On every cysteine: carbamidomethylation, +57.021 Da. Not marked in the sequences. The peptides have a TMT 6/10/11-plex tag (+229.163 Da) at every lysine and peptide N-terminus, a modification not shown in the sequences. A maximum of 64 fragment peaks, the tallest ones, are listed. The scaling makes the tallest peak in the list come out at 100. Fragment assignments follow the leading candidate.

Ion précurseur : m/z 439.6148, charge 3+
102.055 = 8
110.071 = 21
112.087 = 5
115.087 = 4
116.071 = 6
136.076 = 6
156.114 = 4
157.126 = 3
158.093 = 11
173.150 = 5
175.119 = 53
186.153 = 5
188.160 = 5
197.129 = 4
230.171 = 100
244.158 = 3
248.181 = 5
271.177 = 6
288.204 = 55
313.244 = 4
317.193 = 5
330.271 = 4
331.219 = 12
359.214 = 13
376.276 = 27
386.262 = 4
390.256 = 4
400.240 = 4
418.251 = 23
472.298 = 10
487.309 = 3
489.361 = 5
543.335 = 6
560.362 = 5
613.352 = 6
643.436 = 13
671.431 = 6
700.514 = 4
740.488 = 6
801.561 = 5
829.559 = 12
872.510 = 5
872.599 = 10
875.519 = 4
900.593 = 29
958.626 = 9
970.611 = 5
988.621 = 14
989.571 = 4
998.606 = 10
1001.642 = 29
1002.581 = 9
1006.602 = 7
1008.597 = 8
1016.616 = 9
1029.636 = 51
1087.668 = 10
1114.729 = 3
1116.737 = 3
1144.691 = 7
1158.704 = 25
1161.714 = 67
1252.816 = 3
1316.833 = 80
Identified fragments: 175.119 y1+, 288.204 y2+, 958.626 y6+, 359.214 b1+, 472.298 b2+, 543.335 b3+, 900.593 b4+, 1029.636 b5+, 158.093 y1-NH3+, 271.177 y2-NH3+, 331.219 a1+, 872.599 a4+, 1001.642 a5+, 1316.833 precursor+, 671.431 LAKE internal, 102.055 immonium E, 112.087 immonium R-NH3, 230.171 intact tag
Likeliest peptide: ELAKEIR
ID confidence: good, 90%
Also possible: EKLAELR, speculative, 5%
More than one sequence is compatible with the scan.
Mods: only the fixed ones
Formula: C53[13C]8H107N13[15N]2O16
Precursor mass error: -0.3 ppm
Precursor neutral mass: 1315.823 Da

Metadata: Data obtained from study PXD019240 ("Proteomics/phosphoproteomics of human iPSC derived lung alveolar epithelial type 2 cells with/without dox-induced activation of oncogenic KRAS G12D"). The biological material was derived from Homo sapiens. Sample conditions: strain: iPSC line with NKX2-1 GFP and SFTPC tdTomato reporters; material: iPSC-derived alveolar epithelial type 2 cells; genotype: doxycycline-inducible KRAS G12D in AAVS1; extract: whole proteome; tmt mix: doxycycline vs vehicle. The digestion used trypsin. MS/MS acquired on Q Exactive HF-X. These are deconvoluted peaks, so an ion of higher charge, the precursor included, can appear at its 1+ m/z.